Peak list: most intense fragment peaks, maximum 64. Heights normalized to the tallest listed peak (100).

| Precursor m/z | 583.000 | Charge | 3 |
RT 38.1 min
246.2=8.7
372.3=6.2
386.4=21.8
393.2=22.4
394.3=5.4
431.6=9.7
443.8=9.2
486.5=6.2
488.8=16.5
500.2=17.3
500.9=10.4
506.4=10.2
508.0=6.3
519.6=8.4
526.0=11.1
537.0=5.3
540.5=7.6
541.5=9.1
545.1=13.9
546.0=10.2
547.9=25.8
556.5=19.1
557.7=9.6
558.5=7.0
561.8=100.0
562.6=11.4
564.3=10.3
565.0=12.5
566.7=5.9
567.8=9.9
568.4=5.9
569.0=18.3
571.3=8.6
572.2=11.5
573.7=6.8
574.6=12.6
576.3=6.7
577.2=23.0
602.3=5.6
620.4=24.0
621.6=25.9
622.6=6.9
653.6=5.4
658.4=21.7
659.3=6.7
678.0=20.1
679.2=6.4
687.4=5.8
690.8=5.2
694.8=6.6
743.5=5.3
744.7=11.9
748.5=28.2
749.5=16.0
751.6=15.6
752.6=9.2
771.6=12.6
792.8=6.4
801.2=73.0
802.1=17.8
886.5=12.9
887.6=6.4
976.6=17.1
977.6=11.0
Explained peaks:
y2+ +VK 246.2
y3+ +F 393.2
y4+ +L 506.4
y5+ +N 620.4
y6+ +Q 748.5
y7++ +L 431.6
y8+ +D 976.6
y8++ 488.8
y13++ 744.7
b6+ 658.4
b7+ +I 771.6
b7++ 386.4
b8+ +D 886.5
b8++ 443.8
b10++ +LQ 564.3
b11++ +N 621.6
b12++ +L 678.0
b13++ +F 751.6
b14++ +V 801.2
prec-H2O+++ 577.2
y3+ isotope 394.3
b6+ isotope 659.3
y6+ isotope 749.5
b8+ isotope 887.6
y8+ isotope 977.6
Candidate: MKGDILIDLQNLFVK, firm
Molecular formula: C80H135N19O22S
Intensity explained: 49%
Bonds covered: 10 of 14
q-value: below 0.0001
Observed mass: 1745.978 Da

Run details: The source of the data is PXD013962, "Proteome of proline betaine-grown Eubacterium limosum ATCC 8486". Sample origin: Eubacterium limosum. The sample: strain: ATCC 8486; material: cells; medium: defined medium with 50 mM proline betaine; treatment: growth substrate proline betaine. The enzyme used for digestion was trypsin. MS/MS acquired on Orbitrap Fusion. Expect fragment mass errors of up to 0.5 m/z.